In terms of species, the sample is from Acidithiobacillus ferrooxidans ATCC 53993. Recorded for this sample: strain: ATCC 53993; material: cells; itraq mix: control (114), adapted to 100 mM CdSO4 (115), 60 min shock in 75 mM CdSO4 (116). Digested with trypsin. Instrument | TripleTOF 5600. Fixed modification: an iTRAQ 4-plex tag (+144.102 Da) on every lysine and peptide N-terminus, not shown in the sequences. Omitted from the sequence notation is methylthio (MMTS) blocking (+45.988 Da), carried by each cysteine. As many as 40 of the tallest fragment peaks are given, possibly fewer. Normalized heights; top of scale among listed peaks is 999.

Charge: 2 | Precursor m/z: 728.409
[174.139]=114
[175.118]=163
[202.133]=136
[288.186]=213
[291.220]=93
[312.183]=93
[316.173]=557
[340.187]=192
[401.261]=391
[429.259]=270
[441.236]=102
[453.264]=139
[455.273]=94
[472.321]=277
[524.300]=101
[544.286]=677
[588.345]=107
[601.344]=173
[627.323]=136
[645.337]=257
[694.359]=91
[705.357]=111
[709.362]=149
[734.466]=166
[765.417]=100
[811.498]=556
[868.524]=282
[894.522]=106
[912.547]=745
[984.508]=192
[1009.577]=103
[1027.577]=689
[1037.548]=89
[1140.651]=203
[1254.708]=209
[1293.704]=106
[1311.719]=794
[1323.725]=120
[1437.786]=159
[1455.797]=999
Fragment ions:
- 175.118: y1 +R
- 472.321: y4 +LAI
- 811.498: y7 +PLE
- 912.547: y8 +T
- 1027.577: y9 +D
- 1140.651: y10 +I
- 1254.708: y11 +N
- 202.133: b1 +G
- 316.173: b2 +N
- 429.259: b3 +I
- 544.286: b4 +D
- 645.337: b5 +T
- 984.508: b8 +PLE
- 1009.577: y9-18
- 627.323: b5-18
- 401.261: a3
- 340.187: int. PLE
- 441.236: int. TPLE
First choice: GNIDTPLELAIR (very high, 99%)
Modifications: only the fixed ones
Intensity explained: 57%
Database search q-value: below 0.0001
Order not shown by the fragments: P6-E8, L9-I11